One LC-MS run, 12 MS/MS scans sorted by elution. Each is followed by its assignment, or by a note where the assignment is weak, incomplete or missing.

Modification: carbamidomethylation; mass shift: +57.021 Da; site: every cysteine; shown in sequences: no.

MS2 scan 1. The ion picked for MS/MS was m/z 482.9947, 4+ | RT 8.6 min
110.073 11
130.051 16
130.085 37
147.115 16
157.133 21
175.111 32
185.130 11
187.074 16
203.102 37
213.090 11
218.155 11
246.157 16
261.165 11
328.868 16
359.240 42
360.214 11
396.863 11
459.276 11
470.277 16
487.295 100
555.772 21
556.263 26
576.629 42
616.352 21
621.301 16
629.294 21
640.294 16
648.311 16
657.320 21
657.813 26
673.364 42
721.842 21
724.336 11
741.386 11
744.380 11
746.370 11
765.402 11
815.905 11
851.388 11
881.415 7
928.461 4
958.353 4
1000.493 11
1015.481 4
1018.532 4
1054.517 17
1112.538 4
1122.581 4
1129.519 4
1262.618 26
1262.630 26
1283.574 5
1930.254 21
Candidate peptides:
1) TTPDHVRGTYQGEQLAR - highly likely
Bond coverage: 6 of 16
Interpreted peaks: y2 = 246.157 | y3 = 359.240 | y4 = 487.295 | y5 = 616.352 | y6 = 673.364 | b2 = 203.102 | b12++ = 657.320 | b13++ = 721.842 | y4-NH3 = 470.277 | b10-H2O++ = 555.772 | b10-NH3++ = 556.263 | b12-H2O++ = 648.311 | a2 = 175.111 | int LA-CO = 157.133 | int LA = 185.130 | H immonium = 110.073

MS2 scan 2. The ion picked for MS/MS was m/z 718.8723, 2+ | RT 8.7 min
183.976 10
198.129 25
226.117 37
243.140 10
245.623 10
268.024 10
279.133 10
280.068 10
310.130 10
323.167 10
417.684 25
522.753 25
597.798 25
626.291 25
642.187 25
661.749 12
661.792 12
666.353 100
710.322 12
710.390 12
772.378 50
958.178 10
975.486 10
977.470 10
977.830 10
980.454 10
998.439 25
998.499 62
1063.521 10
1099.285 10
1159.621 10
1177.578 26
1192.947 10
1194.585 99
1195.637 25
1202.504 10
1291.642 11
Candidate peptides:
1) NKPVPEPADDLNK - highly likely
Bond coverage: 4 of 12
Interpreted peaks: y7 = 772.378 | y9 = 998.499 | y11 = 1194.585 | y11++ = 597.798 | b2 = 243.140 | b10 = 1063.521 | y9-H2O = 980.454 | y11-NH3 = 1177.578 | b2-NH3 = 226.117 | b3-NH3 = 323.167

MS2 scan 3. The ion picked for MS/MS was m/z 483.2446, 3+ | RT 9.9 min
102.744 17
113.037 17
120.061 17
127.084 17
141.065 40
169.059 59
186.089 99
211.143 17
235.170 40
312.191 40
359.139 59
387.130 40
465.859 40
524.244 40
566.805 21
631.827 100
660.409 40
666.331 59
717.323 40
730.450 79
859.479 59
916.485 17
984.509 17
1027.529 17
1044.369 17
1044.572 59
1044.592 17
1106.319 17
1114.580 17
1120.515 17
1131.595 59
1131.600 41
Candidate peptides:
1) ANMSNAEAAAELKK - highly likely
Bond coverage: 5 of 13
Interpreted peaks: y7 = 730.450 | y8 = 859.479 | y10 = 1044.572 | y11 = 1131.600 | y12++ = 631.827 | b2 = 186.089 | y10-NH3 = 1027.529 | y11-NH3 = 1114.580 | b2-NH3 = 169.059 | b4-NH3 = 387.130

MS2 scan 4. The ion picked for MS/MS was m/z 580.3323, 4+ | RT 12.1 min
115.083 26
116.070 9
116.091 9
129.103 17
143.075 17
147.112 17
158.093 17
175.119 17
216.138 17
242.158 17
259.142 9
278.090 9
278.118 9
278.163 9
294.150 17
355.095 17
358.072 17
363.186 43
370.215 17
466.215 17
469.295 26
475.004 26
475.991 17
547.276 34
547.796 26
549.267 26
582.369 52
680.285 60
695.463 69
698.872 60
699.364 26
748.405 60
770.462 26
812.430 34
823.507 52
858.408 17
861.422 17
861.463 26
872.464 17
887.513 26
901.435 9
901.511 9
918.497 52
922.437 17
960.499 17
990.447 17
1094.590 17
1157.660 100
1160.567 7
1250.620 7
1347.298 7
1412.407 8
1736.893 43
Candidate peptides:
1) NRVVLIQVSSKPQAHSIGQTR - highly likely
Bond coverage: 8 of 20
Interpreted peaks: y1 = 175.119 | y10 = 1094.590 | y10++ = 547.796 | y13++ = 698.872 | y14++ = 748.405 | y15++ = 812.430 | b3 = 370.215 | b4 = 469.295 | b5 = 582.369 | b6 = 695.463 | b7 = 823.507 | y1-NH3 = 158.093 | y2-NH3 = 259.142

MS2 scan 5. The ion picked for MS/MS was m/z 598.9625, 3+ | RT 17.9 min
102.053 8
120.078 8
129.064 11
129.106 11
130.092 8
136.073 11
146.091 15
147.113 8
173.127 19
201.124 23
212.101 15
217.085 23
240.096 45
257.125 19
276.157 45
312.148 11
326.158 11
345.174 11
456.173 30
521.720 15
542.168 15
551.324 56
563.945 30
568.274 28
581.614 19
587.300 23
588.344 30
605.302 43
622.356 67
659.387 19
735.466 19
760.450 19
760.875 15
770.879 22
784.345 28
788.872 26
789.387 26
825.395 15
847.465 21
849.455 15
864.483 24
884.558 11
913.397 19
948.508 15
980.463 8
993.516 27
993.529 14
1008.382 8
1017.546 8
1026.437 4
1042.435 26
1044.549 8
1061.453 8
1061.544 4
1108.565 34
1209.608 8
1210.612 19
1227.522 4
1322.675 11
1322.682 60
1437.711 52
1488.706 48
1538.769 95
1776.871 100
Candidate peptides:
1) QQTDLTDEELAFKEK - almost certain
Bond coverage: 11 of 14
Interpreted peaks: y1 = 147.113 | y2 = 276.157 | y4 = 551.324 | y5 = 622.356 | y7 = 864.483 | y8 = 993.529 | y9 = 1108.565 | y10 = 1209.608 | y10++ = 605.302 | y11 = 1322.682 | y12 = 1437.711 | y13 = 1538.769 | b2 = 257.125 | y7-NH3 = 847.465 | y13-H2O++ = 760.875 | y14-NH3++ = 825.395 | b2-NH3 = 240.096 | b4-NH3 = 456.173 | b5-H2O = 568.274 | b7-H2O = 784.345 | b8-H2O = 913.397 | b9-H2O = 1042.435 | b11-NH3 = 1227.522 | int TD = 217.085

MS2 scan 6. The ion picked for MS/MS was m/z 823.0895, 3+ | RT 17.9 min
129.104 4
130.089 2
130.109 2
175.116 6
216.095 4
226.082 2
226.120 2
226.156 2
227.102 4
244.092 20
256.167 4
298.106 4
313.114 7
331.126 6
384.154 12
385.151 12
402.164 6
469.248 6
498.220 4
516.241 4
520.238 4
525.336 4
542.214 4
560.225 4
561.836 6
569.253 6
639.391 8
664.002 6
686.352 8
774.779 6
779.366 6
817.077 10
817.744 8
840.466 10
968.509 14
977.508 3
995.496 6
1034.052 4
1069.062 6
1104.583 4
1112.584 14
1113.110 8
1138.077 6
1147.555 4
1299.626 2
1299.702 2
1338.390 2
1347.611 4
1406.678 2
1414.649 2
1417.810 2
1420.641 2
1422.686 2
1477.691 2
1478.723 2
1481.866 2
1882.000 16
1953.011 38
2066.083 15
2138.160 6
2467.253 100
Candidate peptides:
1) NESAIASDAESDVEVVPGRPIRR - highly likely
Bond coverage: 9 of 22
Interpreted peaks: y1 = 175.116 | y9++ = 525.336 | y11++ = 639.391 | y15++ = 840.466 | y17 = 1882.000 | y18 = 1953.011 | y19 = 2066.083 | y20++ = 1069.062 | y21++ = 1112.584 | b2 = 244.092 | b3 = 331.126 | b4 = 402.164 | y18-NH3++ = 968.509 | b2-H2O = 226.082 | b3-H2O = 313.114 | b4-H2O = 384.154 | b5-NH3 = 498.220 | b6-NH3 = 569.253 | b22-H2O++ = 1138.077 | a2 = 216.095 | precursor-H2O+++ = 817.077 | precursor = 2467.253 | int AIA = 256.167

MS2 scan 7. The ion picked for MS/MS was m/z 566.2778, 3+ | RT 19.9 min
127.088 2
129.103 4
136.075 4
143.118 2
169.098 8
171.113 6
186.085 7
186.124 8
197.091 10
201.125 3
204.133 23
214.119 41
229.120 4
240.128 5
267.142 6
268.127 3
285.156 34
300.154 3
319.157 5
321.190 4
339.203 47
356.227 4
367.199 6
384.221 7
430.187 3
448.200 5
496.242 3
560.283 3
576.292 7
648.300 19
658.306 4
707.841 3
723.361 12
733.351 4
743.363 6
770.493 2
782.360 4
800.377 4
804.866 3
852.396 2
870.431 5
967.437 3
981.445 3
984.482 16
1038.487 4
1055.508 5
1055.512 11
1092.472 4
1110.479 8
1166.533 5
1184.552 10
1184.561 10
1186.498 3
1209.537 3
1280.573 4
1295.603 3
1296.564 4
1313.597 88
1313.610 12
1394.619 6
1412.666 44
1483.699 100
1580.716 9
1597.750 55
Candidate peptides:
1) VNAVEEANFFKEDGK - almost certain
Bond coverage: 13 of 14
Interpreted peaks: y2 = 204.133 | y3 = 319.157 | y4 = 448.200 | y5 = 576.292 | y6 = 723.361 | y7 = 870.431 | y8 = 984.482 | y9 = 1055.512 | y10 = 1184.561 | y11 = 1313.597 | y12 = 1412.666 | y13 = 1483.699 | y14 = 1597.750 | b2 = 214.119 | b3 = 285.156 | b4 = 384.221 | y1-H2O = 129.103 | y4-H2O = 430.187 | y8-NH3 = 967.437 | y9-NH3 = 1038.487 | y10-H2O = 1166.533 | y11-H2O = 1295.603 | y11-NH3 = 1296.564 | y11-H2O++ = 648.300 | y13-H2O++ = 733.351 | y14-NH3 = 1580.716 | b2-NH3 = 197.091 | b3-H2O = 267.142 | b3-NH3 = 268.127 | b4-NH3 = 367.199 | b5-NH3 = 496.242 | a2 = 186.124 | a4 = 356.227 | precursor-H2O+++ = 560.283 | int AV-CO = 143.118 | int AV = 171.113 | int NA = 186.085 | int VE = 229.120 | int AVE = 300.154

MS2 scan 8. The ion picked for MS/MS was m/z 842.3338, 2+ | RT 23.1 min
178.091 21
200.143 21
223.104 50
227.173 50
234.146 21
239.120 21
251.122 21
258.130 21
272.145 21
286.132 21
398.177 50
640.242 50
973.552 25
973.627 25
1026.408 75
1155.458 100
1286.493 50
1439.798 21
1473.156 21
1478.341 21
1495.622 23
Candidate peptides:
1) SYFMEMGYDCPQR - highly likely
Bond coverage: 3 of 12
Interpreted peaks: y8 = 1026.408 | y9 = 1155.458 | y10 = 1286.493 | b3 = 398.177 | b5-H2O = 640.242 | a2 = 223.104

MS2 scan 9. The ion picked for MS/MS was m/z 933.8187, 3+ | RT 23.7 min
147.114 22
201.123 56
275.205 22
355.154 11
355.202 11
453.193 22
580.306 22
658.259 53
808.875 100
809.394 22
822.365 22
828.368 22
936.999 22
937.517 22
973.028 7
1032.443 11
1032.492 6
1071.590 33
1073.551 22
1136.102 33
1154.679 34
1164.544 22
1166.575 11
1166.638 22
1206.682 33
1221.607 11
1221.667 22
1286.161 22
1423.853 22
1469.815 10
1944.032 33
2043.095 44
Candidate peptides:
1) DIEGNEVVANVNPELPDKSYLLDKK - highly likely
Bond coverage: 10 of 24
Interpreted peaks: y1 = 147.114 | y2 = 275.205 | y10 = 1206.682 | y16++ = 936.999 | y17 = 1944.032 | y18 = 2043.095 | y19++ = 1071.590 | y20++ = 1136.102 | y22++ = 1221.667 | y23++ = 1286.161 | b6 = 658.259 | a2 = 201.123

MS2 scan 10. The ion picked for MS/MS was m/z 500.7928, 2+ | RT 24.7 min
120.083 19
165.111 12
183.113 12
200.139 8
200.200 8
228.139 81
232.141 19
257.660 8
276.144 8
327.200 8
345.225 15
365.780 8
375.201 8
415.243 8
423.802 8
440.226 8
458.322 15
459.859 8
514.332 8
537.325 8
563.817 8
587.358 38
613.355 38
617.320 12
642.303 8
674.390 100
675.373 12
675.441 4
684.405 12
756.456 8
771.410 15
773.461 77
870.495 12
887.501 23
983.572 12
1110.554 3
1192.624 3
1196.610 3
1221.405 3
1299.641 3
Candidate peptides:
1) LNVSELIGR - almost certain
Bond coverage: 7 of 8
Interpreted peaks: y2 = 232.141 | y3 = 345.225 | y4 = 458.322 | y5 = 587.358 | y6 = 674.390 | y7 = 773.461 | y8 = 887.501 | b2 = 228.139 | b3 = 327.200 | a2 = 200.139

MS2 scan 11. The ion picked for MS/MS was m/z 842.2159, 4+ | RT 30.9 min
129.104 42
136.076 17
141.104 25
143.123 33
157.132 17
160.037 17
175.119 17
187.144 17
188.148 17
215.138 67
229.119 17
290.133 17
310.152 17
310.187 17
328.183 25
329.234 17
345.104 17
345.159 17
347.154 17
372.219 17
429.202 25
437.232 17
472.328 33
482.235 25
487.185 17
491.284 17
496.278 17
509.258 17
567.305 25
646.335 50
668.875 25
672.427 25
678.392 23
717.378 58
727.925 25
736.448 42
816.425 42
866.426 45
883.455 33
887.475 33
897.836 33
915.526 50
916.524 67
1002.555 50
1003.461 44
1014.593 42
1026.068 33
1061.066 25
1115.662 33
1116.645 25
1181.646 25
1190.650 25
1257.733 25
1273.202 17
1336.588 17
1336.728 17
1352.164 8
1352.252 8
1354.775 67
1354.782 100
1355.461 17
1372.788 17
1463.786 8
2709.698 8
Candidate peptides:
1) LKPPFPAAVGLFGRPSTVTNVETVAVAPTICR - about even
Interpreted peaks: y1 = 175.119 | y5 = 646.335 | y6 = 717.378 | y7 = 816.425 | y8 = 887.475 | b20++ = 1026.068 | b23++ = 1190.650 | b23-H2O++ = 1181.646 | b27-NH3++ = 1352.252

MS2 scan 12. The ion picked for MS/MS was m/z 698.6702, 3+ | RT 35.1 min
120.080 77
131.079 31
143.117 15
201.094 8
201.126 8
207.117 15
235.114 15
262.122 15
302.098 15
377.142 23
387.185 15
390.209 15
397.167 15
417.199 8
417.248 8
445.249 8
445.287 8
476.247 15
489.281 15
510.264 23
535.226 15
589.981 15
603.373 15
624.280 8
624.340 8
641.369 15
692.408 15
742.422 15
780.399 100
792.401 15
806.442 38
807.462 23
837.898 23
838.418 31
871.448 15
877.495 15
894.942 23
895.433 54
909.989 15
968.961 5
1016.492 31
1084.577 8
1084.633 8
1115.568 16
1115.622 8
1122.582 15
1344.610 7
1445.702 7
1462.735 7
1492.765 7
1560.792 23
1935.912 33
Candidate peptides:
1) ASFNDPFSLVSHEMSNLAK - highly likely
Bond coverage: 9 of 18
Interpreted peaks: y4 = 445.287 | y7 = 792.401 | y9 = 1016.492 | y10 = 1115.568 | y13 = 1462.735 | y14++ = 780.399 | y15++ = 837.898 | y16++ = 894.942 | y17 = 1935.912 | b5 = 535.226 | y2-NH3 = 201.126 | y13-NH3 = 1445.702 | a2 = 131.079 | int PFSL = 445.249 | F immonium = 120.080

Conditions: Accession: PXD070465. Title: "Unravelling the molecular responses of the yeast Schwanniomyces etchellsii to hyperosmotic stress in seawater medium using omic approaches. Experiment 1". Recorded for this sample: organism: Schwanniomyces etchellsii; strain: CECT 11406; material: yeast cells. Protease used: trypsin. Data acquired on TripleTOF 6600+.